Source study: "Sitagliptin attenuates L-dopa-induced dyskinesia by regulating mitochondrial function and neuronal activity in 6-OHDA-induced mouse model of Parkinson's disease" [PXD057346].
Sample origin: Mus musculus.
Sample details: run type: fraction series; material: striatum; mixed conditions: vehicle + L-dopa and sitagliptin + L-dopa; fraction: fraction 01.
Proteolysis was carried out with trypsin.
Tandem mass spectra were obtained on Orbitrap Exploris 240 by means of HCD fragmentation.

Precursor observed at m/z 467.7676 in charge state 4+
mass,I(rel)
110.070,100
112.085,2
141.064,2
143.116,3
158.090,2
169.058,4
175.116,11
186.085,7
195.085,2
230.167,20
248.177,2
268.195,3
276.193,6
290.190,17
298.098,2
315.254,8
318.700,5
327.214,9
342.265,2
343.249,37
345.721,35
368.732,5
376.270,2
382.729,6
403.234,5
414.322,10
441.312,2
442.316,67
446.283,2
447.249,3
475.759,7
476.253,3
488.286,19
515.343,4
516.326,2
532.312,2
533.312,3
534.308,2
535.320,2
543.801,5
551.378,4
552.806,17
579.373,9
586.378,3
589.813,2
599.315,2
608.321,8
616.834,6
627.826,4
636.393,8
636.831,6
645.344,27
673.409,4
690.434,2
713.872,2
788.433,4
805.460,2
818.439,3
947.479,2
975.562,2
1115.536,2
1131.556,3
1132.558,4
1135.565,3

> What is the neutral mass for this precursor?
1867.041 Da [(m/z − 1.00728) × 4].

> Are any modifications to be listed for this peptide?
Yes, record a TMT 6/10/11-plex tag on the N-terminus and a TMT 6/10/11-plex tag on K12.

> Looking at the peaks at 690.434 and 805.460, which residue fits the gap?
The separation is 115.026, consistent with aspartate (D) at residue mass 115.027.

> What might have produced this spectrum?
(tmt)-LVHGQEGLDSAK(tmt)R
Confidence: 0.99
Next best: n/a

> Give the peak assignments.
| m/z | ion |
|---|---|
| 175.116 | y1 +R |
| 690.434 | y4 +SAK(tmt) |
| 345.721 | y4²⁺ |
| 805.460 | y5 +D |
| 403.234 | y5²⁺ |
| 975.562 | y7 +GL |
| 488.286 | y7²⁺ |
| 552.806 | y8²⁺ +E |
| 616.834 | y9²⁺ +Q |
| 645.344 | y10²⁺ +G |
| 713.872 | y11²⁺ +H |
| 476.253 | y11³⁺ |
| 343.249 | b1 +(tmt)-L |
| 442.316 | b2 +V |
| 579.373 | b3 +H |
| 290.190 | b3²⁺ |
| 636.393 | b4 +G |
| 318.700 | b4²⁺ |
| 382.729 | b5²⁺ +Q |
| 447.249 | b6²⁺ +E |
| 475.759 | b7²⁺ +G |
| 589.813 | b9²⁺ +LD |
| 158.090 | y1-NH3 |
| 515.343 | y2-NH3 |
| 586.378 | y3-NH3 |
| 673.409 | y4-NH3 |
| 788.433 | y5-NH3 |
| 543.801 | y8-H2O²⁺ |
| 608.321 | y9-NH3²⁺ |
| 636.831 | y10-NH3²⁺ |
| 315.254 | a1 |
| 414.322 | a2 |
| 551.378 | a3 |
| 186.085 | internal GQ |
| 195.085 | internal HG |
| 516.326 | internal SAK(tmt) |
| 110.070 | immonium H |
| 112.085 | immonium R-NH3 |
| 230.167 | intact tag |

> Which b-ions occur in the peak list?
b1, b2, b3, b4, b5, b6, b7 and b9.

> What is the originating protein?
Tyrosine--tRNA ligase, mitochondrial (Yars2, Q8BYL4), residues 351 to 363.

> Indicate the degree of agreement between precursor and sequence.
The deviation from the calculated m/z of 467.7743 is -14.3 ppm.